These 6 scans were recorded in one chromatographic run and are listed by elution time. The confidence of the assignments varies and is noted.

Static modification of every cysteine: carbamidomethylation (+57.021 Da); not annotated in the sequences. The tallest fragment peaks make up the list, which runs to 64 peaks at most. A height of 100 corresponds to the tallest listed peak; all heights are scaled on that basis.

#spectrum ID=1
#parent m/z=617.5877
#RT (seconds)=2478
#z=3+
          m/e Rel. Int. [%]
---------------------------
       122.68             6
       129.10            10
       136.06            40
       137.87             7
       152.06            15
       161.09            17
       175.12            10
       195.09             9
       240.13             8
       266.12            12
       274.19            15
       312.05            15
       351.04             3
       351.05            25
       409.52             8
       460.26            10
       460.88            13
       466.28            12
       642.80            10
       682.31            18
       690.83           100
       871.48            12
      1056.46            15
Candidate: TS(ph)SDPNLNNHCQEVR, 40% / TSS(ph)DPNLNNHCQEVR, 25% / T(ph)SSDPNLNNHCQEVR, 20%
The fragments leave the site open.
Assignments for the leading candidate: y(1) at 175.12, y(2) at 274.19, y(11)-NH3 2+ at 682.31, y(11) 2+ at 690.83, y(8) at 1056.46

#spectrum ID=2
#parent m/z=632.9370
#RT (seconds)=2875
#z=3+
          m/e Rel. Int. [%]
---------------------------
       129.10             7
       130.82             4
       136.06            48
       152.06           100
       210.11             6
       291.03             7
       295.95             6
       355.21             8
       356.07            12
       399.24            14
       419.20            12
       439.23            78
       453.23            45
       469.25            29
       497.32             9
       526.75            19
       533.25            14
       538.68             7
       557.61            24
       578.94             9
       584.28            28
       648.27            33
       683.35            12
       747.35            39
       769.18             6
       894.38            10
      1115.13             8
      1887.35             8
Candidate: IERPGEGS(ph)PM(ox)VDNPM(ox)R, 90%
Molecular formula: C73H122N23O30PS2
Assignments: y(3) 2+ at 210.11, y(3)-CH4SO at 355.21, b(3) at 399.24, y(3) at 419.20, b(9)-H3PO4 2+ at 453.23, y(4)-CH4SO at 469.25, b(10)-H3PO4 2+ at 526.75, y(4) at 533.25, y(5)-CH4SO at 584.28, y(5) at 648.27, y(6)-CH4SO at 683.35, y(6) at 747.35, y(7) at 894.38

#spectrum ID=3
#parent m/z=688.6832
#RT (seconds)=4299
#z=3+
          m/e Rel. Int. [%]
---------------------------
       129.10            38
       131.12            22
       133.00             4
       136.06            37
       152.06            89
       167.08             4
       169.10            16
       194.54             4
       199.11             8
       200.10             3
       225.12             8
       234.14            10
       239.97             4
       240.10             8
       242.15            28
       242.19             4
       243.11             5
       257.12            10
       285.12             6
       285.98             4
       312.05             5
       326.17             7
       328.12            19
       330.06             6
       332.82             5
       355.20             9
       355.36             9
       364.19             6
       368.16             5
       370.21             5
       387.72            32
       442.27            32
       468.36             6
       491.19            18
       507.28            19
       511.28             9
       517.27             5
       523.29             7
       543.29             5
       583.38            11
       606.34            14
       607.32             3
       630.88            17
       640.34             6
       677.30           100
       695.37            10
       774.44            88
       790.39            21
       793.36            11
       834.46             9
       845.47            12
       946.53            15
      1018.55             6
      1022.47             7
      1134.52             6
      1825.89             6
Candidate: LQQQAALS(ph)PTTAPAVSSVSK, 95%
Molecular formula: C85H147N24O33P
Assignments: y(1)-H2O at 129.10, b(2)-NH3 at 225.12, y(2) at 234.14, b(2) at 242.15, PAVS internal at 355.20, b(3) at 370.21, y(8) 2+ at 387.72, y(5) at 507.28, y(6) at 606.34, y(13)-H3PO4 2+ at 607.32, b(6) at 640.34, y(8) at 774.44, y(9) at 845.47, y(10) at 946.53

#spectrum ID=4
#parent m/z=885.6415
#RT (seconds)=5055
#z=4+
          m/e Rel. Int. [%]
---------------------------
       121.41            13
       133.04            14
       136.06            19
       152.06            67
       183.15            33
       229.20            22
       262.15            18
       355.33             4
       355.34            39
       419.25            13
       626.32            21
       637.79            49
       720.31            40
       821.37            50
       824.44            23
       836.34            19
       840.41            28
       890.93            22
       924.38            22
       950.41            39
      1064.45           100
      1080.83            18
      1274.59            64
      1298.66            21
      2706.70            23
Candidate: APVS(ph)STESVIQSNT(ph)PTPPPSQPLNETAEEESR, 10% / APVSS(ph)TESVIQSNT(ph)PTPPPSQPLNETAEEESR, 10% / APVSSTESVIQSNT(ph)PT(ph)PPPSQPLNETAEEESR, 10% / APVSSTES(ph)VIQSNT(ph)PTPPPSQPLNETAEEESR, 10%
The fragments leave the site open.
Assignments for the leading candidate: y(2) at 262.15, PLNETA internal at 626.32, y(11) 2+ at 637.79, y(6) at 720.31, y(7) at 821.37, b(9)-H3PO4 at 840.41, y(16) 2+ at 890.93, y(8) at 950.41, y(9) at 1064.45, y(11) at 1274.59

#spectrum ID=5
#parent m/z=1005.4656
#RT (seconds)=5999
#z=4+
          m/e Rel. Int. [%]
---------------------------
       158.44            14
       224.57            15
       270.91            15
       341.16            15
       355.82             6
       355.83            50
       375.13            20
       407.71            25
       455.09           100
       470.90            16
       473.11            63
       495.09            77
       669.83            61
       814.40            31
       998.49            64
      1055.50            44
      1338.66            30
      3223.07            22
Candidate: QSHFPETLGPPSASS(ph)PESPVLAASPEPWGPSPAASPESR, 15% / QSHFPETLGPPSASSPESPVLAAS(ph)PEPWGPSPAASPESR, 15% / QSHFPETLGPPSASSPES(ph)PVLAASPEPWGPSPAASPESR, 15% / QS(ph)HFPETLGPPSASSPESPVLAASPEPWGPSPAASPESR, 5%
The fragments leave the site open.
Assignments for the leading candidate: PWG internal at 341.16, y(8) 2+ at 407.71, y(13) 2+ at 669.83, y(8) at 814.40, y(10) at 998.49, y(11) at 1055.50, y(13) at 1338.66

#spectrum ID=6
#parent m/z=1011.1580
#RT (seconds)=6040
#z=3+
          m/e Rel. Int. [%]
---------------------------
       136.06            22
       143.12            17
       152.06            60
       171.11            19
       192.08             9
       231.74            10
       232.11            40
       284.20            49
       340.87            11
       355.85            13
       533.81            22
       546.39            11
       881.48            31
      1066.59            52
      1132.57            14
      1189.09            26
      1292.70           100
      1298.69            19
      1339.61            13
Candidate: GLLASDLNTDGDMRVT(ph)PEPGAGPTQGLLR, 90%
Molecular formula: C124H208N37O47PS
Assignments: a(2) at 143.12, b(2) at 171.11, b(3) at 284.20, y(11) 2+ at 533.81, y(17)-H3PO4 2+ at 881.48, y(11) at 1066.59, y(22)-H3PO4 2+ at 1132.57, y(23)-H3PO4 2+ at 1189.09, y(13) at 1292.70

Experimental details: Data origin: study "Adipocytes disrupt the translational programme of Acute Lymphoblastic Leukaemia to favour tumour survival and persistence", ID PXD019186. The sample was prepared from Homo sapiens. The study asks how bone marrow adipocytes change the signalling of acute lymphoblastic leukaemia cells. Nalm-6 cells were co-cultured with 3T3-L1 adipocytes or pre-adipocytes for 24 or 72 h, then profiled by label-free phosphoproteomics. There were two biological replicates per condition, each injected twice. Experimental condition: strain: Nalm-6; material: leukaemia cells isolated from co-culture; health: acute lymphoblastic leukaemia; medium: RPMI 1640 with 10% FBS; extract: phosphopeptides (TiO2 enrichment). Enzyme used for proteolysis: trypsin. Analysis was carried out on Q Exactive.